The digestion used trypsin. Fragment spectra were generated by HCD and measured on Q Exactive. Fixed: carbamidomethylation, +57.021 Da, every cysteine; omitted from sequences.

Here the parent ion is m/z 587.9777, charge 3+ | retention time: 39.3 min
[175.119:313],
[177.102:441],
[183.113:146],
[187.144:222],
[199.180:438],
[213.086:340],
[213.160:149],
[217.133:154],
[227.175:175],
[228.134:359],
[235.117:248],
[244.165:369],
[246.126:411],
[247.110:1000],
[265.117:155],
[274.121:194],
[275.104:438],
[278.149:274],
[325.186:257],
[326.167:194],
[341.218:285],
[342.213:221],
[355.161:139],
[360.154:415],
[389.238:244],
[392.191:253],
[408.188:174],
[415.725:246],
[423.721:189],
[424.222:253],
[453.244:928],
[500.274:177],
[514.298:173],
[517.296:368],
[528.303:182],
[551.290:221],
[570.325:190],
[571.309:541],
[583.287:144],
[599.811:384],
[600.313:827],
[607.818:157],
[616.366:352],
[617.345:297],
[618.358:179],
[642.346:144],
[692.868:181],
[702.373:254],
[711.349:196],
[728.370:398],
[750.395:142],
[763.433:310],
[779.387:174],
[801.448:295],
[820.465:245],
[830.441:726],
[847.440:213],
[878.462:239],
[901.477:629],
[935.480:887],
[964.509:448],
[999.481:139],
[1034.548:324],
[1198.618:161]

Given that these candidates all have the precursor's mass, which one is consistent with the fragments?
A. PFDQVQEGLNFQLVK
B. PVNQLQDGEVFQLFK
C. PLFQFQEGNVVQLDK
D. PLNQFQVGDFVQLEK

Option D: PLNQFQVGDFVQLEK. Matched ions (b and y): 2 for A, 0 for B, 0 for C and 12 for D.

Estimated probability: 0.99
Interpreted peaks: y3 (389.238); y4 (517.296); y5 (616.366); y6 (763.433); y7 (878.462); y8 (935.480); y9 (1034.548); b3 (325.186); b4 (453.244); b5 (600.313); b6 (728.370); b9 (999.481); y4-NH3 (500.274); b5-NH3 (583.287); b6-NH3 (711.349); internal VQL (341.218)